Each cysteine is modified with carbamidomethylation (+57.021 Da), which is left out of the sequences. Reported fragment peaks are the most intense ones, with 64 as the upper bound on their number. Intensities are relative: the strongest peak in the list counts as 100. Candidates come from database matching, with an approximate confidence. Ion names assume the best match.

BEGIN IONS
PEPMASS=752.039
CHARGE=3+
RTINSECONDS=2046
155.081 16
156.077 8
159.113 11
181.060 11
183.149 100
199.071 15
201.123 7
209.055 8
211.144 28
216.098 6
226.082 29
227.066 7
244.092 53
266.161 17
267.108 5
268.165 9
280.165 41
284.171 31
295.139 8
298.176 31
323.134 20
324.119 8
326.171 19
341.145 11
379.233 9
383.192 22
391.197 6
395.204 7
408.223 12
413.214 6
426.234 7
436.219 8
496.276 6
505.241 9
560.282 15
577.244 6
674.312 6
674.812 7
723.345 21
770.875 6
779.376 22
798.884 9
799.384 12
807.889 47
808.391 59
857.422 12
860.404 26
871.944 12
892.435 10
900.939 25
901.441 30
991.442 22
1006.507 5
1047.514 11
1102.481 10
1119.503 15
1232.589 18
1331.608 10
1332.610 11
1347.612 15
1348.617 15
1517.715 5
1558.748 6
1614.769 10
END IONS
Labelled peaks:
155.081  int. GP
183.149  int. PI-CO
201.123  int. IS
211.144  int. PI
216.098  a(2)+
226.082  b(2)-H2O+
227.066  b(2)-NH3+
244.092  b(2)+
266.161  y(2)-H2O+
267.108  int. EH
268.165  int. GPL
280.165  int. PIS-H2O
284.171  y(2)+
298.176  int. PIS
323.134  b(3)-H2O+
324.119  b(3)-NH3+
326.171  int. PLD
341.145  b(3)+
383.192  int. GPLD
395.204  y(3)-H2O+
413.214  y(3)+
436.219  b(4)-H2O+
560.282  y(4)+
674.312  y(10)++
674.812  y(10)++ M+1
723.345  y(5)+
779.376  y(12)++
798.884  y(13)-H2O++
799.384  y(13)-NH3++
807.889  y(13)++
808.391  y(13)++ M+1
857.422  y(14)++
860.404  y(6)+
892.435  y(15)-NH3++
900.939  y(15)++
901.441  y(15)++ M+1
991.442  y(7)+
1102.481  y(8)-NH3+
1119.503  y(8)+
1232.589  y(9)+
1347.612  y(10)+
1348.617  y(10)+ M+1
1614.769  y(13)+
Interpretation: ENPISVGPLDLQMHYFEHK
ID confidence: 99%
Modifications: none; Chemical formula: C102H152N26O30S; Calculated monoisotopic mass: 2253.0888 Da; Intensity explained: 83%; Protein: Pyruvate flavodoxin/ferredoxin oxidoreductase domain protein (Cthe_2392, A3DI15); Residues: 204-222; Precursor neutral mass: 2253.095 Da; Residues whose order the peaks leave open: E1-N2, P8-L9, H18-K19

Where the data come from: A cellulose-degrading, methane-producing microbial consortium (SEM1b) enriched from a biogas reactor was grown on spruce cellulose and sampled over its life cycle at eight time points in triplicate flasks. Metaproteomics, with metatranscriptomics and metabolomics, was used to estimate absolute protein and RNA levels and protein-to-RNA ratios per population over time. The proteins were cleaved with trypsin. The measurements used Q Exactive as the mass spectrometer and HCD for fragmentation.